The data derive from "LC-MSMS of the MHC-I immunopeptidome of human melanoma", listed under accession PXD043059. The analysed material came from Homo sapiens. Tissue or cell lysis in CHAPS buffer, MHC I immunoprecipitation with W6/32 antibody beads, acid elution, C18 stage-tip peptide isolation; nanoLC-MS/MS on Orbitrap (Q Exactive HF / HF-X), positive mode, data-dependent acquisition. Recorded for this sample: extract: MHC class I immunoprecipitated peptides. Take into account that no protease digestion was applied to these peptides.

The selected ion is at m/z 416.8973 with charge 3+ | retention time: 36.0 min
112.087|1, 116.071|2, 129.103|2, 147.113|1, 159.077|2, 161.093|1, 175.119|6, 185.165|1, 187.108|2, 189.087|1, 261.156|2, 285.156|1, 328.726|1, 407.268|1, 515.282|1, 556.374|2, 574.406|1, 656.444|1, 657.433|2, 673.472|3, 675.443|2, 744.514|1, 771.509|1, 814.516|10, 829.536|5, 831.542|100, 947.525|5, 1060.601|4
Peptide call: STIVLRTDSEK
Posterior probability: 90%
Modified residues: none
Elemental formula: C52H93N15O20
Error: -1.6 ppm
Intensity explained: 9%
Backbone bonds with an ion: 3 of 10
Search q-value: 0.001
From protein: Neuron navigator 1 (NAV1, Q8NEY1)
Fragment ions:
- 112.09: imm. R-NH3
- 129.10: y1-H2O
- 147.11: y1
- 161.09: a2
- 189.09: b2
- 947.53: y8
- 1060.60: y9